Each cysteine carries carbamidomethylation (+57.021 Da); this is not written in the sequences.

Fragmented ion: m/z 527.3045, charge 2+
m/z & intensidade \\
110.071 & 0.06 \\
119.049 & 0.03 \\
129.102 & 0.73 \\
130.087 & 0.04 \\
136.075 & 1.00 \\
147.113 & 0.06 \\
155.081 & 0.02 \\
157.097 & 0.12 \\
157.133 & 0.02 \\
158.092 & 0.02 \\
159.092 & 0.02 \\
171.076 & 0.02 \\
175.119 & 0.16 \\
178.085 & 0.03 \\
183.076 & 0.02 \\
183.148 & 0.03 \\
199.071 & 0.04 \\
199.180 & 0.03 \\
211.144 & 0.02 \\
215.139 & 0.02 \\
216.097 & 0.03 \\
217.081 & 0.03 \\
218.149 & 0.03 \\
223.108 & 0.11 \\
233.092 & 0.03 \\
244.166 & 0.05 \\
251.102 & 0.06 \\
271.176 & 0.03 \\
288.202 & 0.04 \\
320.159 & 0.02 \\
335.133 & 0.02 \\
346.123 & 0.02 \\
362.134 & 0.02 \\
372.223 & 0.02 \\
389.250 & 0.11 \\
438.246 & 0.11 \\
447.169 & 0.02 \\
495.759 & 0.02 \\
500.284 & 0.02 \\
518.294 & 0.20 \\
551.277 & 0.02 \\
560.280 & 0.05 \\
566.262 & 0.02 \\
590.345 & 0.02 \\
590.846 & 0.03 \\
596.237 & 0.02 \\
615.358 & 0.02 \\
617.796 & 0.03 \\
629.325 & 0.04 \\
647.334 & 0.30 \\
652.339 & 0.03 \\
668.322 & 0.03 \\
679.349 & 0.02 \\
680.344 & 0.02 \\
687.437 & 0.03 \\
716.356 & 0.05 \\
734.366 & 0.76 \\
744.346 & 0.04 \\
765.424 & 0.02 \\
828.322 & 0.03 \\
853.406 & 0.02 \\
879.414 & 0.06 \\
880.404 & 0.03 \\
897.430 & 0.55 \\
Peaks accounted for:
Imm-H: 110.071
y1-18: 129.102
y1-17: 130.087
y1: 147.113
y2: 218.149
y3-18: 271.176
prec-18^2: 518.294
b7: 652.339
y7: 687.437
b8: 765.424
Peptide matches:
* AGTHTLALAAK (fair)
* LKFFETLR (speculative)
More than one peptide fits the precursor and some of the fragments.
Neutral mass: 1052.594 Da

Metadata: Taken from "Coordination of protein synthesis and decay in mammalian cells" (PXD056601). Material from Mus musculus was analysed. Digestion enzyme: trypsin. These are HCD spectra acquired on Orbitrap Exploris 480.